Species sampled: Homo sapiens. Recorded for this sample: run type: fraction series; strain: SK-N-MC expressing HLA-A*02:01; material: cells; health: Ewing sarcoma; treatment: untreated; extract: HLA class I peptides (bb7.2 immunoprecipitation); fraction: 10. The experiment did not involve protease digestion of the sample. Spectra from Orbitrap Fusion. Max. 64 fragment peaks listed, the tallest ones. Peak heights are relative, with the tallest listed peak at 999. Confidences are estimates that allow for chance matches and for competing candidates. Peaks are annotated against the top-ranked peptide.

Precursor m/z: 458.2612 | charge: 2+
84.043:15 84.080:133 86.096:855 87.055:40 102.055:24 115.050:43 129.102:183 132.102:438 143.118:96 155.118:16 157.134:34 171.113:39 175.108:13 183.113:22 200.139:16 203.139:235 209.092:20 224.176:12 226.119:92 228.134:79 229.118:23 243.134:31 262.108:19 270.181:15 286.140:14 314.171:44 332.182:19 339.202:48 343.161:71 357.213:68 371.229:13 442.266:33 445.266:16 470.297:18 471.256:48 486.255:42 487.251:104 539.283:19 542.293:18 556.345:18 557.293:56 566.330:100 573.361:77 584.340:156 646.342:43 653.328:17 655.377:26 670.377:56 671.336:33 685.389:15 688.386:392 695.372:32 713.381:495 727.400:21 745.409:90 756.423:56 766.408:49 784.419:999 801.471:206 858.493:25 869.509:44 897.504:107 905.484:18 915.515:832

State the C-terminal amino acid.
Residue: leucine or isoleucine (L/I).

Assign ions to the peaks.
84.04 = imm(E-H2O), 84.08 = imm(K-NH3), 86.10 = imm(L/I), 87.06 = a2, 102.06 = imm(E), 115.05 = b2, 132.10 = y1, 143.12 = int GL-CO, 171.11 = int GL, 200.14 = a3, 203.14 = y2, 228.13 = b3, 229.12 = int LD, 243.13 = int IE, 286.14 = int GLD, 314.17 = y3-H2O, 332.18 = y3, 343.16 = b4, 357.21 = int LDK, 371.23 = int KIE, 442.27 = int KIEA, 445.27 = y4, 470.30 = int LDKI, 471.26 = b5, 486.26 = int DKIE, 556.35 = a6, 566.33 = b6-H2O, 573.36 = y5, 584.34 = b6, 670.38 = y6-H2O, 685.39 = a7, 688.39 = y6, 695.37 = b7-H2O, 713.38 = b7, 756.42 = a8, 766.41 = b8-H2O, 784.42 = b8, 801.47 = y7, 858.49 = y8, 915.52 = precursor

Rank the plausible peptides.
GGLDKIEAL, probability 0.99

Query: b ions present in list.
b2, b3, b4, b5, b6, b7 and b8.

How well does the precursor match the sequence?
The theoretical m/z is 458.2609, which gives an error of +0.6 ppm.

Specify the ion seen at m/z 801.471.
Ion: y7. m/z: 801.471. Corresponds to the last 7 residues (LDKIEAL), charge 1+.

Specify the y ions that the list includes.
y1, y2, y3, y4, y5, y6, y7 and y8.